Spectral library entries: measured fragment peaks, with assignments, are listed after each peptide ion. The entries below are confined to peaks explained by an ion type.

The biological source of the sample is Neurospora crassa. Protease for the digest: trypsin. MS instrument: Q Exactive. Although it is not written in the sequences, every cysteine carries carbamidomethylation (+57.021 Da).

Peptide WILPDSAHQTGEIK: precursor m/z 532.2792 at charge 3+
110.072	26	immonium H
129.102	42	y1-H2O
130.086	33	y1-NH3
147.113	38	y1
159.092	51	immonium W
260.196	30	y2
272.176	100	a2
300.119	8	internal-PDS
300.170	14	b2
485.750	7	y9 2+
508.214	7	internal-PDSAH
547.309	14	y5
582.785	7	y11-H2O 2+
591.791	24	y11 2+
636.270	8	internal-PDSAHQ
658.340	11	y6-NH3
675.362	10	y6
812.424	13	y7
883.450	4	y8
970.483	10	y9
1085.505	11	y10
1182.566	7	y11
Chance of being right: 0.99

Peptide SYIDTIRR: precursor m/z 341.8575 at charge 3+
112.087	12	immonium R-NH3
136.076	70	immonium Y
157.108	4	y1-H2O
158.092	6	y1-NH3
175.119	53	y1
201.123	7	internal-ID-CO
223.107	100	a2
229.118	7	internal-ID
273.179	65	y4 2+
314.193	6	y2-NH3
322.180	5	y5-NH3 2+
330.693	18	y5 2+
387.234	46	y6 2+
427.276	7	y3-NH3
468.765	10	y7 2+
528.326	11	y4-NH3
545.353	5	y4
643.352	20	y5-NH3
660.377	5	y5
Chance of being right: 0.99

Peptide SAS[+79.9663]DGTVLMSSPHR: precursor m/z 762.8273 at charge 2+
110.072	64	immonium H
112.087	14	immonium R-NH3
131.082	17	a2
158.093	18	y1-NH3
159.077	25	b2
175.119	91	y1
228.098	31	b3-H3PO4
343.127	25	b4-H3PO4
409.231	31	y3
496.264	25	y4
501.197	24	b6-H3PO4
583.297	50	y5
714.337	78	y6
827.421	100	y7
926.489	41	y8
1027.545	17	y9
1084.565	19	y10
Chance of being right: 0.95

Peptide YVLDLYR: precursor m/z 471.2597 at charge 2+
136.076	100	immonium Y
158.092	6	y1-NH3
175.119	30	y1
201.123	7	internal-LD-CO
229.118	6	internal-LD
235.144	56	a2
263.139	6	b2
321.156	9	y2-NH3
338.183	4	y2
342.204	3	internal-LDL
434.241	4	y3-NH3
451.267	32	y3
566.287	12	y4
679.377	37	y5
778.444	7	y6
Chance of being right: 0.99